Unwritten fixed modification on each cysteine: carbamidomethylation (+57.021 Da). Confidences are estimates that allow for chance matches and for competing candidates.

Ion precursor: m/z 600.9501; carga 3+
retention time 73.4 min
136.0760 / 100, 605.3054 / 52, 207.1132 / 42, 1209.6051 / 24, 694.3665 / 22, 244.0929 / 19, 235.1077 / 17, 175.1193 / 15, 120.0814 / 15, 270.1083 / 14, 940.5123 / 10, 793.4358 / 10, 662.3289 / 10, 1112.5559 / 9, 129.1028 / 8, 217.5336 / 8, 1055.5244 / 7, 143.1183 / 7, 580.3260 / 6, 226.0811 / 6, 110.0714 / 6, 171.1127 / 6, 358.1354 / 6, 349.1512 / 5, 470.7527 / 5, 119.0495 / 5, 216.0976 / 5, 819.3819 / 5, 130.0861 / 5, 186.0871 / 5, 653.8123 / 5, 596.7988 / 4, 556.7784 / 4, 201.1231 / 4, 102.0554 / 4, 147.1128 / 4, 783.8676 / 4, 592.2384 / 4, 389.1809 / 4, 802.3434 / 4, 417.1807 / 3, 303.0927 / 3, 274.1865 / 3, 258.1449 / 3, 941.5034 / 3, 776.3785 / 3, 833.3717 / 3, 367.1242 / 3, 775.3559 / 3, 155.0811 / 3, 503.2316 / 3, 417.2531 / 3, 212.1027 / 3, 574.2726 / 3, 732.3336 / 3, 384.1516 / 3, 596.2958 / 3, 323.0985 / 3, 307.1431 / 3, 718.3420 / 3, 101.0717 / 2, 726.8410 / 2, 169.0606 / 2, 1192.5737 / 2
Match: YANENPGDFVNYNKR [high, 99%]
Chemical formula: C79H113N23O26
Theoretical neutral mass: 1799.8227 Da
Explained intensity: 82%
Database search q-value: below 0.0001
Taxon: Homo sapiens
Precursor neutral mass: 1799.828 Da
Identified fragments:
136.0760 / 100 = Y immonium, 605.3054 / 52 = y10^2+, 207.1132 / 42 = a2, 1209.6051 / 24 = y10, 694.3665 / 22 = y5, 244.0929 / 19 = int(NE), 235.1077 / 17 = b2, 175.1193 / 15 = y1, 120.0814 / 15 = F immonium, 270.1083 / 14 = int(PGD), 940.5123 / 10 = y7, 793.4358 / 10 = y6, 662.3289 / 10 = y11^2+, 1112.5559 / 9 = y9, 129.1028 / 8 = n/a, 217.5336 / 8 = n/a, 1055.5244 / 7 = y8, 143.1183 / 7 = n/a, 580.3260 / 6 = y4, 226.0811 / 6 = int(NE-H2O), 110.0714 / 6 = n/a, 171.1127 / 6 = n/a, 358.1354 / 6 = int(NEN), 349.1512 / 5 = b3, 470.7527 / 5 = y7^2+, 119.0495 / 5 = n/a, 216.0976 / 5 = int(NE-CO), 819.3819 / 5 = y14^2+, 130.0861 / 5 = n/a, 186.0871 / 5 = int(AN), 653.8123 / 5 = y11-NH3^2+, 596.7988 / 4 = y10-NH3^2+, 556.7784 / 4 = y9^2+, 201.1231 / 4 = n/a, 102.0554 / 4 = E immonium, 147.1128 / 4 = n/a, 783.8676 / 4 = y13^2+, 592.2384 / 4 = b5, 389.1809 / 4 = n/a, 802.3434 / 4 = n/a, 417.1807 / 3 = int(PGDF), 303.0927 / 3 = n/a, 274.1865 / 3 = n/a, 258.1449 / 3 = n/a, 941.5034 / 3 = n/a, 776.3785 / 3 = n/a, 833.3717 / 3 = n/a, 367.1242 / 3 = n/a, 775.3559 / 3 = y13-NH3^2+, 155.0811 / 3 = int(PG), 503.2316 / 3 = n/a, 417.2531 / 3 = y3, 212.1027 / 3 = int(NP), 574.2726 / 3 = n/a, 732.3336 / 3 = n/a, 384.1516 / 3 = int(NPGD), 596.2958 / 3 = y10-H2O^2+, 323.0985 / 3 = n/a, 307.1431 / 3 = n/a, 718.3420 / 3 = y12-NH3^2+, 101.0717 / 2 = n/a, 726.8410 / 2 = y12^2+, 169.0606 / 2 = n/a, 1192.5737 / 2 = y10-NH3

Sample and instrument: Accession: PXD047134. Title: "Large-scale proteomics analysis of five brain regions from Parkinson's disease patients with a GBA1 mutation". Sample species: Homo sapiens. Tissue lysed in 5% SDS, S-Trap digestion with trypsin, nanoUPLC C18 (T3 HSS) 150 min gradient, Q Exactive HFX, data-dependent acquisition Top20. Conditions of this sample: material: brain tissue; clinical group: idiopathic Parkinson's disease. The digestion used trypsin. Peptide fragmentation: HCD.